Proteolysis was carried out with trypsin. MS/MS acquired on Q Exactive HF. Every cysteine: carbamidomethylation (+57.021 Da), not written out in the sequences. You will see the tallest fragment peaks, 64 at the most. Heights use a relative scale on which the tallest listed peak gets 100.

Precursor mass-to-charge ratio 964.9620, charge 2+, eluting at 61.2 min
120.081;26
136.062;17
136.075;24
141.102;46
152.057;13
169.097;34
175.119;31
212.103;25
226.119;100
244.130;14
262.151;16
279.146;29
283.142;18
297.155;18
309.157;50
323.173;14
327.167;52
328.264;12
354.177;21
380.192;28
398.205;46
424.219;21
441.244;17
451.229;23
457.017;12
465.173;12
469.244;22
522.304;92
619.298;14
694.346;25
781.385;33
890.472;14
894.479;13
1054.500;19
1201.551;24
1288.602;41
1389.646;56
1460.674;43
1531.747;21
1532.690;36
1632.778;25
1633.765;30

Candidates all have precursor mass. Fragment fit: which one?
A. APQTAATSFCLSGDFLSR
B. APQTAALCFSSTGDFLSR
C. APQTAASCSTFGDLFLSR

A (APQTAATSFCLSGDFLSR).

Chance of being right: 0.99
Assignments: 226.119 is int PQ; 522.304 is y4; 1389.646 is y12; 327.167 is int PQT; 309.157 is int PQT-H2O; 398.205 is b4; 141.102 is a2; 1460.674 is y13; 1288.602 is y11; 169.097 is b2; 781.385 is y7; 175.119 is y1; 279.146 is b3-H2O; 380.192 is b4-H2O; 120.081 is immonium F; 694.346 is y6; 1632.778 is y15; 1201.551 is y10; 451.229 is b5-H2O; 469.244 is b5; 1531.747 is y14; 1054.500 is y9; 297.155 is b3; 441.244 is a5; 262.151 is y2; 244.130 is int TAA; 894.479 is y8